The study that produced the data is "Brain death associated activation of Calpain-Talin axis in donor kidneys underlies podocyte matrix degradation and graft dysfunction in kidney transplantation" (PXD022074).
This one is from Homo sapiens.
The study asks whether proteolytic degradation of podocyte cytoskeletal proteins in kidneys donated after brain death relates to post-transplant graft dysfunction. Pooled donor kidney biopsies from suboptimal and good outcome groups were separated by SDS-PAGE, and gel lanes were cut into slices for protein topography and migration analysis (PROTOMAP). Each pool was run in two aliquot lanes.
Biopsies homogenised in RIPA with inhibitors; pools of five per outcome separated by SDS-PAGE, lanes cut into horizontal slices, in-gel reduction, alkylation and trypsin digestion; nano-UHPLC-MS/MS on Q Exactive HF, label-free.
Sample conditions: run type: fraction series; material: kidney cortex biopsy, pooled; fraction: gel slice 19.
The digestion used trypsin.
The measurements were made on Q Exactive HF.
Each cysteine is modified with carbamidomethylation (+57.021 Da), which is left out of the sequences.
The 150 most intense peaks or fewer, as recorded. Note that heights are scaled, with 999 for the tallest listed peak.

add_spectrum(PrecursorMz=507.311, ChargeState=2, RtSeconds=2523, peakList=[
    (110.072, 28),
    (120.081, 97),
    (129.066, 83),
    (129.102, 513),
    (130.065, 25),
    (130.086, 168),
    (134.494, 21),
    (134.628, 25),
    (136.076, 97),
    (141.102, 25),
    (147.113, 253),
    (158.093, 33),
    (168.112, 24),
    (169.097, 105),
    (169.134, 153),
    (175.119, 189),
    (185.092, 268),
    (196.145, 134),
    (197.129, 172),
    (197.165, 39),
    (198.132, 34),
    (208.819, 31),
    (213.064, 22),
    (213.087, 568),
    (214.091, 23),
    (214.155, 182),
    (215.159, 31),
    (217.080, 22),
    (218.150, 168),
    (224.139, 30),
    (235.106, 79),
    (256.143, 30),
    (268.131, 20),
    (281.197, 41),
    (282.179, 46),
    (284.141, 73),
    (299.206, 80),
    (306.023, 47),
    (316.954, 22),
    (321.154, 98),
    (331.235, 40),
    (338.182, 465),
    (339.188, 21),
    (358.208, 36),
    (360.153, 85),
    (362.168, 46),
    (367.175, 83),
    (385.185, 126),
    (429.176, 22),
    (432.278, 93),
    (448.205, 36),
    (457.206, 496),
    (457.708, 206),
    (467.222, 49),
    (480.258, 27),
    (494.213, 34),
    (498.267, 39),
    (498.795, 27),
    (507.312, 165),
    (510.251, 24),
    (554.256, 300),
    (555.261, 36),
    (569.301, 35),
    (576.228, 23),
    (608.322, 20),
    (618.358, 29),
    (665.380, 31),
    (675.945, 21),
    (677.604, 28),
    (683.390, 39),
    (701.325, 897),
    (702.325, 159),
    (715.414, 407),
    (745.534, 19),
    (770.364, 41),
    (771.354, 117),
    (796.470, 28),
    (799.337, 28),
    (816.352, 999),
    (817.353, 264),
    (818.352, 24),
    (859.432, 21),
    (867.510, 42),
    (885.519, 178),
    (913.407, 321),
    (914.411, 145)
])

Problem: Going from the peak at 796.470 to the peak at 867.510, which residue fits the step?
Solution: A residue mass of 71.037, that of alanine (A), matches the observed gap of 71.040.

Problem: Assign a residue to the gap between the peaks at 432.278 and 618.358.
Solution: The step is 186.080; tryptophan (W) has residue mass 186.079 and matches it.

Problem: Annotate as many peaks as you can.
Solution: 147.113 is y1 +K | 218.150 is y2 +A | 331.235 is y3 +L | 432.278 is y4 +T | 618.358 is y5 +W | 715.414 is y6 +P | 358.208 is y6 2+ | 885.519 is y8 +GL | 299.206 is b3 +KGL | 683.390 is b6 +PWT | 796.470 is b7 +L | 867.510 is b8 +A | 129.102 is y1-H2O | 130.086 is y1-NH3 | 168.112 is b2-H2O | 169.097 is b2-NH3 | 281.197 is b3-H2O | 282.179 is b3-NH3 | 665.380 is b6-H2O | 498.795 is precursor-NH3 2+ | 507.312 is precursor 2+

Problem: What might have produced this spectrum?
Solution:
1) KGLPWTLAK | 0.99
Apparently also in the isolation window: VPDFSEYR (2+), giving 175.119 is y1 | 197.129 is b2 | 338.182 is y2 | 467.222 is y3 | 554.256 is y4 | 701.325 is y5 | 816.352 is y6 | 913.407 is y7